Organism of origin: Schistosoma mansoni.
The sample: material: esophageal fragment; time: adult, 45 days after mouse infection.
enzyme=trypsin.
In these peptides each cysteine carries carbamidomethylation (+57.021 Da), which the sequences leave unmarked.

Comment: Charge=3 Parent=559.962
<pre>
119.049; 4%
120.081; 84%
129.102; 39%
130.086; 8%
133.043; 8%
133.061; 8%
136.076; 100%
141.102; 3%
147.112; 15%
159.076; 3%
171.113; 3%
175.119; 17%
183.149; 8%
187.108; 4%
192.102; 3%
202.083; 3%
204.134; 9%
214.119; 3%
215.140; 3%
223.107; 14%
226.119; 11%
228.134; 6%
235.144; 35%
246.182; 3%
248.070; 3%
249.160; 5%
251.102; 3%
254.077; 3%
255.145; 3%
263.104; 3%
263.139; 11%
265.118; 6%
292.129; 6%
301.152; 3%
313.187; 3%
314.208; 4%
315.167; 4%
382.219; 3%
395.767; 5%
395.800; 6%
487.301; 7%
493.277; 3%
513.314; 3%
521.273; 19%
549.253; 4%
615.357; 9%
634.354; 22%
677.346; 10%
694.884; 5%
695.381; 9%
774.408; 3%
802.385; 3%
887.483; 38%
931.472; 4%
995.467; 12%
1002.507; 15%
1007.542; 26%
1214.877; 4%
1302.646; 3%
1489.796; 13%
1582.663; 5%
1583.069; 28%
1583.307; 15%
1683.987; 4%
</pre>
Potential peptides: {"VYLGGSVDPIKDTEGK": "99%"}
Modified residues: none
Chemical formula: C74H120N18O26
Monoisotopic mass: 1676.8621 Da
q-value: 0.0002
Neutral mass: 1676.864 Da
Order taken from the database: V1-Y2, G4-V7, P9-I10, D12-E14
Ions assigned: 129.102 y1-H2O | 130.086 y1-NH3 | 136.076 imm Y | 147.112 y1 | 187.108 y2-NH3 | 202.083 internal-GGS | 204.134 y2 | 228.134 internal-LGG | 235.144 a2 | 263.139 b2 | 301.152 internal-GGSV | 315.167 y3-H2O | 549.253 y5 | 677.346 y6 | 887.483 y8 | 1002.507 y9 | 1302.646 y13
Probably mixed in: KTGAYLFDCSYTPQRPGTHQVNVR [z=5] - 175.119 y1 | 487.301 y4 | 521.273 b5 | 615.357 y5 | 634.354 b6 | 1007.542 y9 | 1489.796 y13